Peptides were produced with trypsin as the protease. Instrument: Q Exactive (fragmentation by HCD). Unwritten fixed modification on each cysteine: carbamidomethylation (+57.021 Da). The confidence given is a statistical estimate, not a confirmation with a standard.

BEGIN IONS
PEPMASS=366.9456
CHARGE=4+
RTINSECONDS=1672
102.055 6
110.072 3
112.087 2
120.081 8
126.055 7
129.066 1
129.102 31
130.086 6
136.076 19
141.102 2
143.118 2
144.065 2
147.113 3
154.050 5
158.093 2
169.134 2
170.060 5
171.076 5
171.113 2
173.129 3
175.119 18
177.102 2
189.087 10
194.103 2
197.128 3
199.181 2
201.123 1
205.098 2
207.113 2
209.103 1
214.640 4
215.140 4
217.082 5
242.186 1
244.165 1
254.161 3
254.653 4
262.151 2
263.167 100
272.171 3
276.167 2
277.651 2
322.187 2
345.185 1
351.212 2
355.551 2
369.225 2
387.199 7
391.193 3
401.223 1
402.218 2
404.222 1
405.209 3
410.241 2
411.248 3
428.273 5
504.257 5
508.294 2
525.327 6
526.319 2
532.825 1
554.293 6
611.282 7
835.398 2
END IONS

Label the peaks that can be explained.
ion	m/z
y1	175.12
y3	428.27
y3²⁺	214.64
y4	525.33
y4²⁺	263.17
y8²⁺	504.26
y11⁴⁺	345.19
b2	217.08
y1-NH3	158.09
y3-NH3	411.25
y4-NH3	508.29
y4-NH3²⁺	254.65
a2	189.09
internal-GF-CO	177.10
internal-GF	205.10
internal-IK	242.19
internal-PR	254.16
internal-PPR	351.21
imm E	102.06
imm R-NH3	112.09
imm F	120.08
imm Y	136.08

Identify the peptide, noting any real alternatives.
SEIKGFYDPPRR
Confidence in the match: 99%